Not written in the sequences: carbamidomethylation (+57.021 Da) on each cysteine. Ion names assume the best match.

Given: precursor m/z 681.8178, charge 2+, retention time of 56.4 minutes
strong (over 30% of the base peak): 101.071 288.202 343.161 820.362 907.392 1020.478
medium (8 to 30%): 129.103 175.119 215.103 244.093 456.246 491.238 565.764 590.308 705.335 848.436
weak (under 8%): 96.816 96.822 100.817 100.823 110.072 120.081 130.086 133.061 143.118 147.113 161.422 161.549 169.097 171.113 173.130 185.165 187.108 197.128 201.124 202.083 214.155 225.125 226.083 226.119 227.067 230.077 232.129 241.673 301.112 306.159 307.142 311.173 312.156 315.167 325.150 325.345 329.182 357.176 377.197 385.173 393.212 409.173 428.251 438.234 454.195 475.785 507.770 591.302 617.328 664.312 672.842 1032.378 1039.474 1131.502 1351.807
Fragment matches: 175.119 y1 | 306.159 y2 | 377.197 y3 | 491.238 y4 | 590.308 y5 | 705.335 y6 | 820.362 y7 | 907.392 y8 | 1020.478 y9 | 215.103 b2 | 343.161 b3 | 456.246 b4 | 1131.502 y10-NH3 | 565.764 y10-H2O^2+ | 325.150 b3-H2O | 438.234 b4-H2O | 1039.474 b10-H2O | 187.108 a2 | 315.167 a3 | 428.251 a4 | 173.130 internal LS-CO | 201.124 internal LS | 244.093 internal DQ | 311.173 internal QLS-H2O | 329.182 internal QLS | 357.176 internal DQL | 101.071 immonium Q
Peptide candidates:
1) VDQLSN(+0.98)DVNAMR, 0.99
PTMs: deamidation on N6
Calculated monoisotopic mass: 1361.6245 Da
Precursor error: -2.6 ppm
Bonds covered: 10 of 11
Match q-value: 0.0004
Protein: Major outer membrane lipoprotein Lpp (lpp, P69778)
Protein's organism: Escherichia coli
Stretches of unproven order: V1-D2

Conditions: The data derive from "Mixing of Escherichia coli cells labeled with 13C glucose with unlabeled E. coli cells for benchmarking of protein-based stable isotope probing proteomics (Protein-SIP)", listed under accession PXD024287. Sample: Escherichia coli. Conditions of this sample: strain: K-12; material: cell pellet; medium: M9 minimal medium with glucose. For digestion, trypsin was used. The instrument in this experiment was Q Exactive Plus; ions were fragmented by HCD.